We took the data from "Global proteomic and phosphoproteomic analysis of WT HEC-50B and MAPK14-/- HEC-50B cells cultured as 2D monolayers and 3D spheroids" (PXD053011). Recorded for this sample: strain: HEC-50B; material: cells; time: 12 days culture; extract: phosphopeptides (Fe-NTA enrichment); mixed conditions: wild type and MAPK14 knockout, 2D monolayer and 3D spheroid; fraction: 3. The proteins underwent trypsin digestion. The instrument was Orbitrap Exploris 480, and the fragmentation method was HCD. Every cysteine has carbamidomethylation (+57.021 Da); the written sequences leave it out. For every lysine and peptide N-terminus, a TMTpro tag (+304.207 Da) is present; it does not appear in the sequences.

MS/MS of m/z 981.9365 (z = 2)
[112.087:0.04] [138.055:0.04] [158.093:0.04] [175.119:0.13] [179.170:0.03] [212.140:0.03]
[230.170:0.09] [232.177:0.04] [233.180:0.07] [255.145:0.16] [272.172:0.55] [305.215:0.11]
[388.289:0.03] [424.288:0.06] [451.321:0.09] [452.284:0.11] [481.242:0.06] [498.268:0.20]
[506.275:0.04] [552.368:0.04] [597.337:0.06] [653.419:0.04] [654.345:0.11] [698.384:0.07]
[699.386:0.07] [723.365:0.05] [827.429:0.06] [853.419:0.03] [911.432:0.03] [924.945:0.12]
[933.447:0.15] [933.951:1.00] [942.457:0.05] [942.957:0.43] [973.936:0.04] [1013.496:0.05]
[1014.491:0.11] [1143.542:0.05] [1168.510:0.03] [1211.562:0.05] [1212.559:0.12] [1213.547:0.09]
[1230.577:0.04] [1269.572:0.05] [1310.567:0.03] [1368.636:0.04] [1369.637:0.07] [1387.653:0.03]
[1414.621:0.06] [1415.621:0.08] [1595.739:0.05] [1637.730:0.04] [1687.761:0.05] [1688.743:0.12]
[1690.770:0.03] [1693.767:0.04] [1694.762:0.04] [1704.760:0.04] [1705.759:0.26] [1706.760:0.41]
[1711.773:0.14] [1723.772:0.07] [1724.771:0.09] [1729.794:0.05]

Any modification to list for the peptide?
Yes, the peptide has phosphorylation on S4.

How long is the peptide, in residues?
It has 14 residues.

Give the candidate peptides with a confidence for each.
#1 FSDS[Phospho]EGEETVPEPR (99%)

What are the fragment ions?
112.09 R-NH3 immonium; 158.09 y1-NH3+; 175.12 y1+; 255.15 y2-NH3+; 272.17 y2+; 305.22 cleaved tag; 424.29 a1+; 452.28 b1+; 481.24 y4-NH3+; 498.27 y4+; 597.34 y5+; 654.35 b3+; 698.38 y6+; 723.37 b4-H3PO4+; 827.43 y7+; 1013.50 y9+; 1211.56 y11-H3PO4+; 1690.77 b13-H3PO4+

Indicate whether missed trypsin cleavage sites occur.
None were missed.

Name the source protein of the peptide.
Battenin (CLN3, Q13286), residues 11 to 24.

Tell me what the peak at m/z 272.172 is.
The signal at m/z 272.172 is annotated y2+: the last 2 residues (PR), charge 1+.

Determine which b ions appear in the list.
b1 and b3.